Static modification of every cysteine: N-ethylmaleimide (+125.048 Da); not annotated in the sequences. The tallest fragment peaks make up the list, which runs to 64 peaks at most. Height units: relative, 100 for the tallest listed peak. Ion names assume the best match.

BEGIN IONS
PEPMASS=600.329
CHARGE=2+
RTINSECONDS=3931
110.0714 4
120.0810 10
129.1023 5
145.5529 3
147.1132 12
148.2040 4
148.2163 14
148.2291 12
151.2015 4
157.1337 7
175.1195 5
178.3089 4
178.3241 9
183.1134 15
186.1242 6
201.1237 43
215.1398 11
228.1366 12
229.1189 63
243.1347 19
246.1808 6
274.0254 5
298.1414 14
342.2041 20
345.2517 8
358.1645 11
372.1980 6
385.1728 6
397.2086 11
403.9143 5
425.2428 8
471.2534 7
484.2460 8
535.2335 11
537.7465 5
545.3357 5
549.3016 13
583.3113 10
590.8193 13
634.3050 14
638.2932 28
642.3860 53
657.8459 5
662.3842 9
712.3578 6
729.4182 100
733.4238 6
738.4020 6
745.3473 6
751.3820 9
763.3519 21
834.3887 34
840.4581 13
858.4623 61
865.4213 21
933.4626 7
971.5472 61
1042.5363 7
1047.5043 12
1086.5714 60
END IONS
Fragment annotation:
y1-H2O	129.1023
y1	147.1132
a2	201.1237
internal-LE-CO	215.1398
b2	229.1189
internal-LE	243.1347
y2	246.1808
internal-PAE	298.1414
b3	342.2041
y3	345.2517
internal-DLE	358.1645
internal-ESPA	385.1728
internal-PAEV	397.2086
b4	471.2534
y5	545.3357
y6	642.3860
y7	729.4182
y8-H2O	840.4581
y8	858.4623
y9	971.5472
y10	1086.5714
Best hit: IDLESPAEVVK
Reliability: 0.99
Could also be: none close
Elemental formula: C53H90N12O19; Theoretical neutral mass: 1198.6445 Da; Cleavages seen: 9 of 10; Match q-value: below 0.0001; From protein: 40S ribosomal protein s20 (FGENESH: predicted gene_11.321, A0A061B3U3); Location: 94-104; Precursor neutral mass: 1198.643 Da; Specificity: one end was not made by the enzyme

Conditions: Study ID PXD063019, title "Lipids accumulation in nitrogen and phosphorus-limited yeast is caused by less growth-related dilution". Species in the dataset: Yarrowia lipolytica and Rhodotorula toruloides. Conditions of this sample: strain: IFO0880; material: cells; method: label-free data-dependent acquisition, Orbitrap Fusion Lumos. Protein cleavage by trypsin. The technique used to fragment the peptides was HCD.